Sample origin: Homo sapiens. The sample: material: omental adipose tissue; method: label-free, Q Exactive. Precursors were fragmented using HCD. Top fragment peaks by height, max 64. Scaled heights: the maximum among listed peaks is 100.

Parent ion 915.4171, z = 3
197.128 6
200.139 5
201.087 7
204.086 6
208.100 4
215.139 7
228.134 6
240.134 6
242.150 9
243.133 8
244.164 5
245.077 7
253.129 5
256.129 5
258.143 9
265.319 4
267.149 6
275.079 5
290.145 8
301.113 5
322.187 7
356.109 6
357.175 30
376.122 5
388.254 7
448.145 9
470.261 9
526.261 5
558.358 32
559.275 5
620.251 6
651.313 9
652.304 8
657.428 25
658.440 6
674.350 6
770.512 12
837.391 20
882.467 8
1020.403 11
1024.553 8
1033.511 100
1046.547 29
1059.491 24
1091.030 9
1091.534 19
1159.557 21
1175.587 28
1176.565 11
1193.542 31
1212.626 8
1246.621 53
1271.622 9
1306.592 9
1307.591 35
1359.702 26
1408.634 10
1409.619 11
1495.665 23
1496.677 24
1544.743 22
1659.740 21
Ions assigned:
1033.511 y8
1307.591 y10
1193.542 y9
1496.677 y12 isotope
1495.665 y12
837.391 y6
1408.634 y11
651.313 y5
322.187 y2
Putative peptide: QDVTQESKAVYSTNC(cam)PVWEEAFR (prob. 90%)
Modifications: carbamidomethylation on C15
Error: -9.2 ppm
Bonds covered: 8 of 22
Measured neutral mass: 2743.229 Da
Residues whose order the peaks leave open: Q1-Y11, P16-V17, E19-A21, F22-R23